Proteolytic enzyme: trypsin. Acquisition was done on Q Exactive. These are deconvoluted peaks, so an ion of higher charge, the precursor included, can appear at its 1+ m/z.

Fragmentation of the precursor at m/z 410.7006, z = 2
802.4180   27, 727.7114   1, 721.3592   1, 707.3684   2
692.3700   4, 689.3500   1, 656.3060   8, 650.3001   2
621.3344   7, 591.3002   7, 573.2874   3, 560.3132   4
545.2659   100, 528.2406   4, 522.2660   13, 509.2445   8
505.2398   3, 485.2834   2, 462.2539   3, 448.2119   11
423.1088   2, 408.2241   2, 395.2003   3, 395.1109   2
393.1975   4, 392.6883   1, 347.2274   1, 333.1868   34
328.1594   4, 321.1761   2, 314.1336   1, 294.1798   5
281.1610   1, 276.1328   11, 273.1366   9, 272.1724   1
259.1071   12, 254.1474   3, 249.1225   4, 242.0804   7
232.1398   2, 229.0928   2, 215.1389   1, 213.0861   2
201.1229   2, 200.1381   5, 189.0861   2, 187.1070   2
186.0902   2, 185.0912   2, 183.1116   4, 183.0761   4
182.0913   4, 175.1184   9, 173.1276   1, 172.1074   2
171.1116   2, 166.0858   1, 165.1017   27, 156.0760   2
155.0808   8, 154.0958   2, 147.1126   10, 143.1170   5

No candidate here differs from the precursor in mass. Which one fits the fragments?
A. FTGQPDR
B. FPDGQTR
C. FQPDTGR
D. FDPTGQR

FQPDTGR, choice C. How many b and y ions match? 2 for A, 1 for B, 7 for C and 1 for D.

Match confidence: 99%
Interpreted peaks: 175.1184 y1 | 185.0912 int(PD-CO) | 213.0861 int(PD) | 232.1398 y2 | 259.1071 b2-NH3 | 273.1366 y5²⁺ | 276.1328 b2 | 314.1336 int(PDT) | 328.1594 y6-H2O²⁺ | 333.1868 y3 | 448.2119 y4 | 528.2406 y5-NH3 | 545.2659 y5